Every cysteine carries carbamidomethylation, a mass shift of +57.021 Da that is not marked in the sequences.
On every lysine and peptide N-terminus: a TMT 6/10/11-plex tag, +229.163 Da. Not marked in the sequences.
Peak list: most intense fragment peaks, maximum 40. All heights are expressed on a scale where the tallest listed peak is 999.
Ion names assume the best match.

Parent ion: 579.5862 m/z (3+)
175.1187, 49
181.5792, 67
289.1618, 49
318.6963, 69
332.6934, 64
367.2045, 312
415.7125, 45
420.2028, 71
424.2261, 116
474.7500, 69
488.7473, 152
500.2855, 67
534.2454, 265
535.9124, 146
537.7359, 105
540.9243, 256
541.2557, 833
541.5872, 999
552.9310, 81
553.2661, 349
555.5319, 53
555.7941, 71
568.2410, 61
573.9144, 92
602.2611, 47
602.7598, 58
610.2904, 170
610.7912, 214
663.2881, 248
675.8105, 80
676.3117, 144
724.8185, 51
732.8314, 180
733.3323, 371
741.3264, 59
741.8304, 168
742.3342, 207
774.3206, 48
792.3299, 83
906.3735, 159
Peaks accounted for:
553.2661 → b7-98(2+)
367.2045 → b4-98(2+)
534.2454 → y4
663.2881 → y5
610.7912 → b8-98(2+) iso1
732.8314 → b10-98(2+)
610.2904 → b8-98(2+)
906.3735 → y7
488.7473 → b6-98(2+)
424.2261 → b5-98(2+)
537.7359 → b6(2+)
573.9144 → precursor-17(3+)
792.3299 → y6
675.8105 → b9-98(2+)
420.2028 → y3
500.2855 → b2-17
332.6934 → b3(2+)
602.7598 → b7(2+) iso1
289.1618 → y2
175.1187 → y1
774.3206 → y6-18
602.2611 → b7(2+)
Top candidate: RMFS(+79.97)NEENMNR
ID confidence: secure
PTMs: phosphorylation on S4 | Elemental formula: C64[13C]4H111N21[15N]O25PS2 | Theoretical neutral mass: 1735.7374 Da | Error: -0.4 ppm | Intensity explained: 44% | Cleavages seen: 8 of 10 | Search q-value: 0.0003 | Measured neutral mass: 1735.737 Da

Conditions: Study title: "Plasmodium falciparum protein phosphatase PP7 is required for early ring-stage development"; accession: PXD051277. The material is from Plasmodium falciparum 3D7. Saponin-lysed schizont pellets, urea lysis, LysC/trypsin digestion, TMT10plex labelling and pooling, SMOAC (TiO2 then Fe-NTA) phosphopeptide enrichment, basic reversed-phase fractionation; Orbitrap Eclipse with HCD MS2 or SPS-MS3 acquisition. The sample: strain: 3D7 DiCre PP7-HA:loxP; material: schizonts (saponin-lysed parasite pellet); medium: RPMI 1640 with Albumax II in human erythrocytes; extract: SMOAC phosphopeptide enrichment, basic reversed-phase fractionation; tmt channels: vehicle (DMSO) vs rapamycin-induced PP7 disruption, 5 each; fraction: fraction 4. enzyme=trypsin. Fragment spectra were generated by CID and measured on Orbitrap Eclipse.